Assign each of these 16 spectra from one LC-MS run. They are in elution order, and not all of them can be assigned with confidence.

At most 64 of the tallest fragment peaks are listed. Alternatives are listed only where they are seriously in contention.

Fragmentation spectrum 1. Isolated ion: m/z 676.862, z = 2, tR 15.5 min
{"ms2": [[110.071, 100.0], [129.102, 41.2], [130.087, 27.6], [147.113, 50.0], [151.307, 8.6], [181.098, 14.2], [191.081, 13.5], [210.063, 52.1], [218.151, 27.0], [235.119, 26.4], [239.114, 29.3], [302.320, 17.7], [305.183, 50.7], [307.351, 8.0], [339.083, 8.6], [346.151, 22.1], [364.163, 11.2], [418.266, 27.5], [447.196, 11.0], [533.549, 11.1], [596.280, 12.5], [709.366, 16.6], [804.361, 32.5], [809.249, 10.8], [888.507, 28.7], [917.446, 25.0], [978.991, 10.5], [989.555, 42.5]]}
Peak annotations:
* 110.071 = H immonium
* 129.102 = y1-H2O+
* 130.087 = y1-NH3+
* 147.113 = y1+
* 218.151 = y2+
* 235.119 = internal PH
* 239.114 = internal HT
* 305.183 = y3+
* 346.151 = b3-H2O+
* 364.163 = b3+
* 418.266 = y4+
* 447.196 = b4-H2O+
* 804.361 = b8-H2O+
* 888.507 = y9+
* 917.446 = b9-H2O+
* 989.555 = y10+
Peptide call: EPHTGSNVIISAK
P(correct): 99%
Competing matches: none
Theoretical neutral mass: 1351.7096 Da
Explained intensity: 75%
Bonds covered: 6 of 12
Observed mass: 1351.709 Da

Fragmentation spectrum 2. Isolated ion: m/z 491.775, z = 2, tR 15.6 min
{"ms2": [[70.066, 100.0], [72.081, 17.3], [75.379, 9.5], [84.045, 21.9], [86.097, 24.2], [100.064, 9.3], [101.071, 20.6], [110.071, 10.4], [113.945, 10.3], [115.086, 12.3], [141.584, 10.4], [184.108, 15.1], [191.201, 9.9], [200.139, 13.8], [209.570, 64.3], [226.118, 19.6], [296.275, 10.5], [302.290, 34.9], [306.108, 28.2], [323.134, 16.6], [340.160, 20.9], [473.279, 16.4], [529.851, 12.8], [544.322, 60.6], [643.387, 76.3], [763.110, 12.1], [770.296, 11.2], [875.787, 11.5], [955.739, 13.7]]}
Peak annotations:
* 70.066 = P immonium
* 72.081 = V immonium
* 84.045 = Q-NH3 immonium
* 86.097 = L/I immonium
* 101.071 = Q immonium
* 184.108 = a2+
* 226.118 = internal PQ
* 323.134 = b3-NH3+
* 340.160 = b3+
* 473.279 = y4+
* 544.322 = y5+
* 643.387 = y6+
Peptide call: NPQVAANIR
P(correct): 90%
Competing matches: none
Theoretical neutral mass: 981.5356 Da
Explained intensity: 59%
Bonds covered: 3 of 8
Observed mass: 981.535 Da

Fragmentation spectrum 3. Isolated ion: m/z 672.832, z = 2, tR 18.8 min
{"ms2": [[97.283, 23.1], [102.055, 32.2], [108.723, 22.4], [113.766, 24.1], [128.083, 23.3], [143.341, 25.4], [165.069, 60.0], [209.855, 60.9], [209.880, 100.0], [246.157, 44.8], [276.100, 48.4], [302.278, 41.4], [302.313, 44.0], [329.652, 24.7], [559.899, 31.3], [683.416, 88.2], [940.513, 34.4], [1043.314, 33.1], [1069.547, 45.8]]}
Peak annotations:
* 102.055 = E immonium
* 246.157 = y2+
* 276.100 = b2+
* 683.416 = y6+
* 940.513 = y8+
* 1069.547 = y9+
Peptide call: M(+15.99)QEEQPLQVAR
P(correct): 90%
Competing matches: none
Theoretical neutral mass: 1343.6503 Da
Explained intensity: 36%
Bonds covered: 4 of 10
Observed mass: 1343.649 Da

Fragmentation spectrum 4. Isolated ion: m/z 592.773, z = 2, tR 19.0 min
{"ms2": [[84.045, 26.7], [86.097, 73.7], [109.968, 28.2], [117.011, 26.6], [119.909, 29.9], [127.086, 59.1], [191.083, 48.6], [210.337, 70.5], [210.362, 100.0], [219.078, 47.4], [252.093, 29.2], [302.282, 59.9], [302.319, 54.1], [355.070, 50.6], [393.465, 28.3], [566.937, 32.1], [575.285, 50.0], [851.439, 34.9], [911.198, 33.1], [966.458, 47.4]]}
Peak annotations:
* 86.097 = L/I immonium
* 191.083 = a2+
* 219.078 = b2+
* 575.285 = y5+
* 851.439 = y7+
* 966.458 = y8+
Peptide call: M(+15.99)ADYLNATNR
P(correct): 90%
Competing matches: none
Theoretical neutral mass: 1183.5292 Da
Explained intensity: 32%
Bonds covered: 3 of 9
Observed mass: 1183.531 Da

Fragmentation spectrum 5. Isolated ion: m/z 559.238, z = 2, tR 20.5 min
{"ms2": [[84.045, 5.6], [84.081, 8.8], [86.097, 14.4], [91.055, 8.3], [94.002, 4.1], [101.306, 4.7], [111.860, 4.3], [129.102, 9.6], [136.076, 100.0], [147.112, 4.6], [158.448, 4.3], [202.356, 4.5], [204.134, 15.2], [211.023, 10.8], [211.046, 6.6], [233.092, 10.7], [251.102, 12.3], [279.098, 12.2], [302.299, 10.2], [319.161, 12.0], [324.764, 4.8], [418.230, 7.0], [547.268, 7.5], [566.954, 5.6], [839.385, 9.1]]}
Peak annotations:
* 84.045 = E-H2O immonium
* 84.081 = K-NH3 immonium
* 129.102 = y1-H2O+
* 136.076 = Y immonium
* 147.112 = y1+
* 204.134 = y2+
* 251.102 = a2+
* 279.098 = b2+
* 319.161 = y3+
* 418.230 = y4+
* 547.268 = y5+
* 839.385 = y7+
Peptide call: YDYEEVDGK
P(correct): 99%
Competing matches: none
Theoretical neutral mass: 1116.4611 Da
Explained intensity: 69%
Bonds covered: 6 of 8
Observed mass: 1116.461 Da

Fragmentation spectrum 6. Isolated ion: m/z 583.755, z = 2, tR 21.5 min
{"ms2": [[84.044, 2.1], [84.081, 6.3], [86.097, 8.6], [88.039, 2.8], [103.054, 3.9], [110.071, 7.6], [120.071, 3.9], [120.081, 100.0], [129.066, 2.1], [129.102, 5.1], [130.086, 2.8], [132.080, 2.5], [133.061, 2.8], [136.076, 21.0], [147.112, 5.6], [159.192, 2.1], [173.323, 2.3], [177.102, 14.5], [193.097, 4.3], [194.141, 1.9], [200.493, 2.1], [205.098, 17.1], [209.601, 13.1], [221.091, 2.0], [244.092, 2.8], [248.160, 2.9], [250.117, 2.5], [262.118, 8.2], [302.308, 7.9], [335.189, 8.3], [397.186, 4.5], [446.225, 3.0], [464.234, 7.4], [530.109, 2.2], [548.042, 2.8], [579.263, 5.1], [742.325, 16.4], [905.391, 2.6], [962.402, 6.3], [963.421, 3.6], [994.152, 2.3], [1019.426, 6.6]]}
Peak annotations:
* 84.044 = E-H2O immonium
* 84.081 = K-NH3 immonium
* 88.039 = D immonium
* 120.081 = F immonium
* 129.102 = y1-H2O+
* 130.086 = y1-NH3+
* 136.076 = Y immonium
* 147.112 = y1+
* 177.102 = a2+
* 193.097 = internal GY-CO
* 205.098 = b2+
* 221.091 = internal GY
* 248.160 = y2+
* 262.118 = b3+
* 335.189 = y3+
* 446.225 = y4-H2O+
* 464.234 = y4+
* 579.263 = y5+
* 742.325 = y6+
* 905.391 = y7+
* 962.402 = y8+
* 1019.426 = y9+
Peptide call: FGGYYDESTK
P(correct): 99%
Competing matches: none
Theoretical neutral mass: 1165.4928 Da
Explained intensity: 75%
Bonds covered: 9 of 9
Observed mass: 1165.495 Da

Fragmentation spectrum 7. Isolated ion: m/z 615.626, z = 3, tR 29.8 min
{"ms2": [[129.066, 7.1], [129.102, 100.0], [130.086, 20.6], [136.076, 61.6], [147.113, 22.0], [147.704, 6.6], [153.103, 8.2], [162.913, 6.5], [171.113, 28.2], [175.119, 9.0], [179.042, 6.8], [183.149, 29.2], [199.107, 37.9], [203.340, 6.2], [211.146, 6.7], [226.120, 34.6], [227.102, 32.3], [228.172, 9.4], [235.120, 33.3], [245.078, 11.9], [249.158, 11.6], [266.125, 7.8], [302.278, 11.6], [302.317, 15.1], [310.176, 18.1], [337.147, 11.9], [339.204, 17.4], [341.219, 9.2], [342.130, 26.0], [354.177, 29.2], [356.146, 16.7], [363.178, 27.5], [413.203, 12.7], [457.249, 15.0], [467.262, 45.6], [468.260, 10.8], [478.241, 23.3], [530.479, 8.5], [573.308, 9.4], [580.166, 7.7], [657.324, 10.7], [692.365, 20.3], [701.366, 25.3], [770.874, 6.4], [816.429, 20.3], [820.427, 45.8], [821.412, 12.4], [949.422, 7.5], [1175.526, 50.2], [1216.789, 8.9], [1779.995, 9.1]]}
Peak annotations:
* 129.102 = y1-H2O+
* 130.086 = y1-NH3+
* 136.076 = Y immonium
* 147.113 = y1+
* 171.113 = a2+
* 199.107 = b2+
* 310.176 = y2+
* 342.130 = internal PED
* 356.146 = internal PEE
* 457.249 = y3+
* 657.324 = y5+
* 949.422 = y7+
* 1175.526 = y9+
Peptide call: TPEDVKPEEYAEFYK
P(correct): 99%
Competing matches: none
Theoretical neutral mass: 1843.8516 Da
Explained intensity: 40%
Bonds covered: 7 of 14
Observed mass: 1843.856 Da

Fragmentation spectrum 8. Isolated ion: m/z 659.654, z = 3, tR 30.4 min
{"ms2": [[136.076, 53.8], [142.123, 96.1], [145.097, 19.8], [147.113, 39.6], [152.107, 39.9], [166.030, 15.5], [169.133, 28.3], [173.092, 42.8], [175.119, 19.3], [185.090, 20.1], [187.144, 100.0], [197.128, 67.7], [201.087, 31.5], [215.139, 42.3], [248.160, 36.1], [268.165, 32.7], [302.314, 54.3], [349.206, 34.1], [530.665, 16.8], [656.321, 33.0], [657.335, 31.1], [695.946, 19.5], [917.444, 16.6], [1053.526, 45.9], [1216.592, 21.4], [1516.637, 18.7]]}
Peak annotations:
* 136.076 = Y immonium
* 145.097 = internal TA-CO
* 147.113 = y1+
* 173.092 = internal TA
* 187.144 = a2+
* 197.128 = b2-H2O+
* 201.087 = internal AE
* 215.139 = b2+
* 248.160 = y2+
* 268.165 = b3-H2O+
* 349.206 = y3+
* 656.321 = y6+
* 1053.526 = y9+
* 1216.592 = y10+
Peptide call: LTAEQAM(+15.99)YHFISGYTTK
P(correct): 90%
Competing matches: none
Theoretical neutral mass: 1975.9350 Da
Explained intensity: 61%
Bonds covered: 7 of 16
Observed mass: 1975.940 Da

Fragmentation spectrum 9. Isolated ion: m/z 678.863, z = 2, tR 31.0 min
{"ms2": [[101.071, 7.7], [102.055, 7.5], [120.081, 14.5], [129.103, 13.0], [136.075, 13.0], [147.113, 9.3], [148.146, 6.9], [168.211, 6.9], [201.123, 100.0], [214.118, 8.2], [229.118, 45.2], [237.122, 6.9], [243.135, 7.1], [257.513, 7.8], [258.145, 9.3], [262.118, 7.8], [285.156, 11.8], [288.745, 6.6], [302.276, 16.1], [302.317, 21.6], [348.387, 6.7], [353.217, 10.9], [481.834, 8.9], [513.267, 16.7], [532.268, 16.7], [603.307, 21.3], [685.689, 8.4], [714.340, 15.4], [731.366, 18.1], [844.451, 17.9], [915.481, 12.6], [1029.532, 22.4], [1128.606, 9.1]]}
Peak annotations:
* 101.071 = Q immonium
* 102.055 = E immonium
* 129.103 = y1-H2O+
* 147.113 = y1+
* 201.123 = a2+
* 214.118 = internal VN
* 229.118 = b2+
* 258.145 = y2-H2O+
* 285.156 = internal VNA
* 513.267 = b5+
* 532.268 = y5+
* 603.307 = y6+
* 714.340 = y7-NH3+
* 731.366 = y7+
* 844.451 = y8+
* 915.481 = y9+
* 1029.532 = y10+
* 1128.606 = y11+
Peptide call: DIVNAIQAGAQEK
P(correct): 99%
Competing matches: none
Theoretical neutral mass: 1355.7045 Da
Explained intensity: 71%
Bonds covered: 8 of 12
Observed mass: 1355.711 Da

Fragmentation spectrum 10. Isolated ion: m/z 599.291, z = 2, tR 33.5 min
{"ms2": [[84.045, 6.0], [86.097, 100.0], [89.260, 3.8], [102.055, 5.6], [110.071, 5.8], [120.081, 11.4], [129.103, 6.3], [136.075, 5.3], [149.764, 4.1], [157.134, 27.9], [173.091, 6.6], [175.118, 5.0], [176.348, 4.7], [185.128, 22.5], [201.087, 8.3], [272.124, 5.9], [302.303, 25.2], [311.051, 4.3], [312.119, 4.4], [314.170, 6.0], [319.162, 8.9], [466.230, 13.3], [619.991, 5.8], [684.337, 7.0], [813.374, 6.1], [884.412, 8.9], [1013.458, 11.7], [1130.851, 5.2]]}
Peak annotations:
* 84.045 = E-H2O immonium
* 86.097 = L/I immonium
* 102.055 = E immonium
* 120.081 = F immonium
* 129.103 = y1-H2O+
* 157.134 = a2+
* 173.091 = internal AE-CO
* 185.128 = b2+
* 201.087 = internal AE
* 272.124 = internal AEA
* 314.170 = b3+
* 319.162 = y3+
* 466.230 = y4+
* 684.337 = y6+
* 813.374 = y7+
* 884.412 = y8+
* 1013.458 = y9+
Peptide call: IAEAEAFFGDK
P(correct): 99%
Competing matches: none
Theoretical neutral mass: 1196.5714 Da
Explained intensity: 78%
Bonds covered: 6 of 10
Observed mass: 1196.567 Da

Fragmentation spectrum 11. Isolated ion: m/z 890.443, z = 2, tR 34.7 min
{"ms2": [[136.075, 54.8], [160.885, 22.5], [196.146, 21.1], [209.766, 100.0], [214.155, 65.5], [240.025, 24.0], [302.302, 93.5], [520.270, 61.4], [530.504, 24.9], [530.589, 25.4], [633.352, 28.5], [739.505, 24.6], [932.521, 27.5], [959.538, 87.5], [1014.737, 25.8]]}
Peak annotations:
* 136.075 = Y immonium
* 520.270 = y5+
* 633.352 = y6+
* 959.538 = y10+
Peptide call: YDADENIGAVVITGSQK
P(correct): 60%
Competing matches: other (40%)
Observed mass: 1778.871 Da

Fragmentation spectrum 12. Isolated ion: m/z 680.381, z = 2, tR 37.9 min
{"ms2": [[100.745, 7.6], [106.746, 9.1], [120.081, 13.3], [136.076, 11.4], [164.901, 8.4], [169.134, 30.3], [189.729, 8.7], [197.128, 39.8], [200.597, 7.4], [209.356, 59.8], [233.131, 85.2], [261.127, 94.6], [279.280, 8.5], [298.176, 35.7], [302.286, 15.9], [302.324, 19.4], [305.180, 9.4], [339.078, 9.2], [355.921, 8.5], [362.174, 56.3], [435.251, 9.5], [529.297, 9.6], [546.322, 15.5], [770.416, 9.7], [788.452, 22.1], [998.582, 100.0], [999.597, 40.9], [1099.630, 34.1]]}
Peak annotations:
* 197.128 = b2-CH4SO+
* 233.131 = a2+
* 261.127 = b2+
* 298.176 = b3-CH4SO+
* 305.180 = y3+
* 362.174 = b3+
* 529.297 = y5-NH3+
* 546.322 = y5+
* 788.452 = y7+
* 998.582 = y9+
* 1099.630 = y10+
Peptide call: M(+15.99)ITPILEQLSAK
P(correct): 90%
Competing matches: none
Theoretical neutral mass: 1358.7479 Da
Explained intensity: 64%
Bonds covered: 5 of 11
Observed mass: 1358.747 Da

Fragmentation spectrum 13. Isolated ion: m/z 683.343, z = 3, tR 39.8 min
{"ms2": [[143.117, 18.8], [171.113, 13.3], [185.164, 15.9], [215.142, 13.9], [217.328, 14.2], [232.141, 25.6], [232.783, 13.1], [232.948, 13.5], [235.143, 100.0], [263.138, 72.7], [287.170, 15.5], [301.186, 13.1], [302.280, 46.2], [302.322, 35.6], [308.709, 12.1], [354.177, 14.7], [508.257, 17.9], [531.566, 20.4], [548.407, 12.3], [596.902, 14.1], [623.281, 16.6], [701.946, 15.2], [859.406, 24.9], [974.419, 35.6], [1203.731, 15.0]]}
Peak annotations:
* 143.117 = internal GI-CO
* 171.113 = internal GI
* 232.141 = y2+
* 235.143 = a2+
* 263.138 = b2+
* 508.257 = y4+
* 623.281 = y5+
* 859.406 = y7+
* 974.419 = y8+
Peptide call: VYVIDTGINVDHVDFEGR
P(correct): 90%
Competing matches: none
Theoretical neutral mass: 2047.0011 Da
Explained intensity: 53%
Bonds covered: 6 of 17
Observed mass: 2047.007 Da

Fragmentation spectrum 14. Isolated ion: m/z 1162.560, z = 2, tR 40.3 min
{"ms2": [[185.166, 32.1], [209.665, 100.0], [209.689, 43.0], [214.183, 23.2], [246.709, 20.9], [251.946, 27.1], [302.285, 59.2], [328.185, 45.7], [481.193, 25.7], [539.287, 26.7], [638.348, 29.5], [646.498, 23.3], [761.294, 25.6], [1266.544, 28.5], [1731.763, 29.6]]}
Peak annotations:
* 185.166 = a2+
* 328.185 = b3+
* 539.287 = y4+
* 638.348 = y5+
Peptide call: VLDVEDGSTEDDANIIVYTQK
P(correct): 60%
Competing matches: other (40%)
Observed mass: 2323.105 Da

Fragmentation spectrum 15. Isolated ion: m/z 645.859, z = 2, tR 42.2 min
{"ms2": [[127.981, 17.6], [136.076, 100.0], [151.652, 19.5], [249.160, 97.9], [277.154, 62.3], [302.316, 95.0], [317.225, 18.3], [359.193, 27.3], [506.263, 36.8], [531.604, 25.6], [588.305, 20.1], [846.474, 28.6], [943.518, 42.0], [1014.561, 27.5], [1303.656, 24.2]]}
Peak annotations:
* 136.076 = Y immonium
* 249.160 = a2+
* 277.154 = b2+
* 359.193 = y3+
* 506.263 = y4+
* 846.474 = y8+
* 943.518 = y9+
* 1014.561 = y10+
Peptide call: YLAPGGLIFPDK
P(correct): 90%
Competing matches: none
Theoretical neutral mass: 1289.7020 Da
Explained intensity: 66%
Bonds covered: 5 of 11
Observed mass: 1289.703 Da

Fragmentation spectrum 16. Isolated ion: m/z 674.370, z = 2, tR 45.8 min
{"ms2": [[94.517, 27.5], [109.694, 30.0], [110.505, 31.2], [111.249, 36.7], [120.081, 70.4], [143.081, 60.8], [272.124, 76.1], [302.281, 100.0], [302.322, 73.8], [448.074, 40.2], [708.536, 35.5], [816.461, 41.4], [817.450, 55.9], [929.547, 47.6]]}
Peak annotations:
* 120.081 = F immonium
* 143.081 = b2+
* 272.124 = b3+
* 816.461 = y7+
* 929.547 = y8+
Peptide call: AAEFIAQLISER
P(correct): 90%
Competing matches: none
Theoretical neutral mass: 1346.7194 Da
Explained intensity: 41%
Bonds covered: 4 of 11
Observed mass: 1346.725 Da

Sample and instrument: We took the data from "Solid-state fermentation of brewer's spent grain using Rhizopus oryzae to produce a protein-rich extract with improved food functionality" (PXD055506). The study's record names Hordeum vulgare and Rhizopus arrhizus. Sample details: treatment: solid-state fermentation with Rhizopus oryzae; material: brewer's spent grain. Digest: trypsin. Instrument and fragmentation method: Q Exactive HF, HCD.